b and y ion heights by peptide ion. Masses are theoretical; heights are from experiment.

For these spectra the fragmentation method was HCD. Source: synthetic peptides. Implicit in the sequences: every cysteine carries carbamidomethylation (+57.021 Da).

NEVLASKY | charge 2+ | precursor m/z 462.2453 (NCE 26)
182.081 ... 12 [y1+]
244.093 ... 86 [b2+]
291.168 ... 4 [y5++]
310.176 ... 14 [y2+]
340.703 ... 1 [y6++]
343.161 ... 53 [b3+]
371.708 ... 1 [b7++]
397.208 ... 26 [y3+]
405.224 ... 1 [y7++]
456.245 ... 7 [b4+]
468.245 ... 49 [y4+]
527.282 ... 3 [b5+]
581.329 ... 100 [y5+]
614.314 ... 2 [b6+]
680.398 ... 86 [y6+]
742.409 ... 1 [b7+]
809.440 ... 6 [y7+]

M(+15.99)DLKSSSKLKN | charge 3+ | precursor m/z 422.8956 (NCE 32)
133.061 ... 100 [y1+]
251.671 ... 6 [y4++]
261.156 ... 49 [y2+]
263.070 ... 30 [b2+]
295.187 ... 9 [y5++]
338.703 ... 6 [y6++]
374.240 ... 38 [y3+]
376.154 ... 22 [b3+]
382.219 ... 17 [y7++]
446.267 ... 50 [y8++]
502.335 ... 26 [y4+]
502.809 ... 22 [y9++]
560.322 ... 21 [y10++]
589.367 ... 26 [y5+]
591.281 ... 6 [b5+]
676.399 ... 27 [y6+]
763.431 ... 70 [y7+]
891.526 ... 8 [y8+]

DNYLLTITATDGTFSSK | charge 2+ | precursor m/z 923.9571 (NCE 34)
147.113 ... 4 [y1+]
230.077 ... 100 [b2+]
234.145 ... 9 [y2+]
321.177 ... 15 [y3+]
393.140 ... 75 [b3+]
468.245 ... 17 [y4+]
506.225 ... 20 [b4+]
569.293 ... 7 [y5+]
619.309 ... 3 [b5+]
626.314 ... 32 [y6+]
720.356 ... 2 [b6+]
741.341 ... 11 [y7+]
842.389 ... 16 [y8+]
913.426 ... 15 [y9+]
1014.474 ... 34 [y10+]
1127.558 ... 10 [y11+]
1228.606 ... 21 [y12+]
1341.690 ... 11 [y13+]
1454.774 ... 1 [y14+]

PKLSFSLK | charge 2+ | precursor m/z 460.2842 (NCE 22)
147.113 ... 11 [y1+]
226.155 ... 55 [b2+]
260.197 ... 3 [y2+]
339.239 ... 12 [b3+]
347.229 ... 3 [y3+]
387.231 ... 1 [b7++]
411.758 ... 25 [y7++]
426.271 ... 2 [b4+]
494.297 ... 4 [y4+]
573.340 ... 2 [b5+]
581.329 ... 21 [y5+]
660.372 ... 2 [b6+]
694.413 ... 100 [y6+]
773.456 ... 9 [b7+]
822.508 ... 20 [y7+]

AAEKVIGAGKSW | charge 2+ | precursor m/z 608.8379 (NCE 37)
143.081 ... 52 [b2+]
205.097 ... 46 [y1+]
272.124 ... 26 [b3+]
292.129 ... 61 [y2+]
400.219 ... 29 [b4+]
420.224 ... 22 [y3+]
473.279 ... 5 [y9++]
477.246 ... 24 [y4+]
499.287 ... 100 [b5+]
506.793 ... 8 [b11++]
548.283 ... 12 [y5+]
605.304 ... 52 [y6+]
612.372 ... 25 [b6+]
669.393 ... 9 [b7+]
718.388 ... 48 [y7+]
740.430 ... 10 [b8+]
797.452 ... 11 [b9+]
817.457 ... 22 [y8+]
925.547 ... 5 [b10+]
945.552 ... 9 [y9+]
1074.594 ... 3 [y10+]

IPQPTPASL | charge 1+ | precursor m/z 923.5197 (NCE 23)
211.144 ... 3 [b2+]
339.203 ... 11 [b3+]
387.224 ... 26 [y4+]
436.255 ... 4 [b4+]
537.303 ... 58 [b5+]
585.324 ... 100 [y6+]
705.393 ... 17 [b7+]
713.383 ... 24 [y7+]
792.425 ... 19 [b8+]
810.436 ... 41 [y8+]

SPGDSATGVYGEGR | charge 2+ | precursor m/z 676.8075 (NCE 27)
175.119 ... 22 [y1+]
185.092 ... 39 [b2+]
232.140 ... 22 [y2+]
242.114 ... 19 [b3+]
357.140 ... 49 [b4+]
418.204 ... 31 [y4+]
444.173 ... 12 [b5+]
515.210 ... 18 [b6+]
581.268 ... 63 [y5+]
616.257 ... 21 [b7+]
633.291 ... 100 [y13++]
680.336 ... 17 [y6+]
737.358 ... 70 [y7+]
772.347 ... 17 [b9+]
838.405 ... 74 [y8+]
909.442 ... 43 [y9+]
996.474 ... 41 [y10+]
1111.501 ... 17 [y11+]
1168.523 ... 39 [y12+]

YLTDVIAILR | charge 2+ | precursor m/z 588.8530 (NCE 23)
175.119 ... 6 [y1+]
277.155 ... 98 [b2+]
288.203 ... 12 [y2+]
342.742 ... 1 [y6++]
378.202 ... 18 [b3+]
401.287 ... 12 [y3+]
450.779 ... 12 [y8++]
472.324 ... 32 [y4+]
493.229 ... 11 [b4+]
507.321 ... 4 [y9++]
585.408 ... 52 [y5+]
592.298 ... 20 [b5+]
684.477 ... 12 [y6+]
705.382 ... 6 [b6+]
776.419 ... 3 [b7+]
799.504 ... 19 [y7+]
889.503 ... 2 [b8+]
900.551 ... 100 [y8+]
1002.587 ... 1 [b9+]
1013.635 ... 5 [y9+]

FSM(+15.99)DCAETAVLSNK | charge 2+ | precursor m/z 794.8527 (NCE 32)
147.113 ... 17 [y1+]
235.108 ... 15 [b2+]
261.156 ... 40 [y2+]
348.188 ... 100 [y3+]
382.143 ... 9 [b3+]
461.272 ... 100 [y4+]
497.170 ... 21 [b4+]
560.340 ... 37 [y5+]
631.377 ... 33 [y6+]
657.201 ... 4 [b5+]
677.802 ... 8 [y12++]
721.319 ... 5 [y13++]
728.238 ... 5 [b6+]
732.425 ... 46 [y7+]
857.280 ... 4 [b7+]
861.468 ... 49 [y8+]
932.505 ... 59 [y9+]
1029.365 ... 6 [b9+]
1092.535 ... 35 [y10+]
1207.562 ... 55 [y11+]
1354.598 ... 4 [y12+]
1441.630 ... 3 [y13+]

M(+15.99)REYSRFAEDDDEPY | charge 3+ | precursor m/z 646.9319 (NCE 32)
182.081 ... 13 [y1+]
279.134 ... 100 [y2+]
420.195 ... 1 [b6++]
433.186 ... 1 [b3+]
493.729 ... 1 [b7++]
529.248 ... 3 [b8++]
593.769 ... 4 [b9++]
651.283 ... 11 [b10++]
708.796 ... 13 [b11++]
766.310 ... 68 [b12++]
830.831 ... 71 [b13++]

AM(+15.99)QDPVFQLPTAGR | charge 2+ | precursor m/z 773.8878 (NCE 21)
175.119 ... 3 [y1+]
219.080 ... 28 [b2+]
232.140 ... 15 [y2+]
303.178 ... 5 [y3+]
347.138 ... 15 [b3+]
404.225 ... 4 [y4+]
445.248 ... 1 [y8++]
462.165 ... 65 [b4+]
501.278 ... 100 [y5+]
543.309 ... 10 [y10++]
559.218 ... 2 [b5+]
600.822 ... 2 [y11++]
614.362 ... 33 [y6+]
658.286 ... 26 [b6+]
664.852 ... 27 [y12++]
738.369 ... 6 [y13++]
742.421 ... 36 [y7+]
805.355 ... 15 [b7+]
889.489 ... 34 [y8+]
933.413 ... 16 [b8+]
988.557 ... 3 [y9+]
1046.498 ... 38 [b9+]
1085.610 ... 65 [y10+]
1143.550 ... 1 [b10+]
1200.637 ... 15 [y11+]
1244.598 ... 1 [b11+]
1315.635 ... 5 [b12+]
1328.696 ... 14 [y12+]
1372.657 ... 1 [b13+]